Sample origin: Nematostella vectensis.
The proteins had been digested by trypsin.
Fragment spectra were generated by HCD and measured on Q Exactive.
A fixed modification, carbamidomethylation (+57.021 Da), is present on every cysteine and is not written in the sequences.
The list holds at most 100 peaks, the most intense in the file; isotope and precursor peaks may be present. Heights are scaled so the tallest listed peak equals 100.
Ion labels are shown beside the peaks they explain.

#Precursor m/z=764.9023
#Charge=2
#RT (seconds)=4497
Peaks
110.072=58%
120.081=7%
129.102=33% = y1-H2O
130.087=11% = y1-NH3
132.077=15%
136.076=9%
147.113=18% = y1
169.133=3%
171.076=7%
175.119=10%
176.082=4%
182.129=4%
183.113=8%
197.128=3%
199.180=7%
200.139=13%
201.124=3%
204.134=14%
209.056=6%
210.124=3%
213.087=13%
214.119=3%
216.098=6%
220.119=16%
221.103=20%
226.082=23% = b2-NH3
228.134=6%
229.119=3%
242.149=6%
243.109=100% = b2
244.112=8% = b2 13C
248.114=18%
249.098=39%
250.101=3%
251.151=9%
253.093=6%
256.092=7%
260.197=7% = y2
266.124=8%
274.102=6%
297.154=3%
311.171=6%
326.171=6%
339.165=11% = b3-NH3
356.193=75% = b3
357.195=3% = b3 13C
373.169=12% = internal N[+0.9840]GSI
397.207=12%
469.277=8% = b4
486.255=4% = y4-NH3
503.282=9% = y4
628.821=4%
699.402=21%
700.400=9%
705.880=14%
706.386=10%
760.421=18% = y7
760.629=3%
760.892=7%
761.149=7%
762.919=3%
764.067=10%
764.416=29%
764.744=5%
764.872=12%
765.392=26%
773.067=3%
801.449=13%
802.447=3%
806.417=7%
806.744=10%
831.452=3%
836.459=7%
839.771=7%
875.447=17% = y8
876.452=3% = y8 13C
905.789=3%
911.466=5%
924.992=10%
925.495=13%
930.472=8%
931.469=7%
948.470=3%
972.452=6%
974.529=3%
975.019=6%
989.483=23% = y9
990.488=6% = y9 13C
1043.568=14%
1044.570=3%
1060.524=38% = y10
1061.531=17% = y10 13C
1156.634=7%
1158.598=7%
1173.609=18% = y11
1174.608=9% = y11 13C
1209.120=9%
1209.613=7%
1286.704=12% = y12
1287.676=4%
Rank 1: NQLIANN[+0.9840]GSIQDIK - 98%
Mods: deamidation on N7; Molecular formula: C64H109N19O24; Mass error: +0.5 ppm; Bond coverage: 9 of 13; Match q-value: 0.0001; From protein: Ribonucleoside-diphosphate reductase (NEMVEDRAFT_v1g158066, A7RFW8); Protein positions: 670-683; Neutral mass: 1527.790 Da; Residues the ladder does not order: N1-Q2, G8-I10, Q11-D12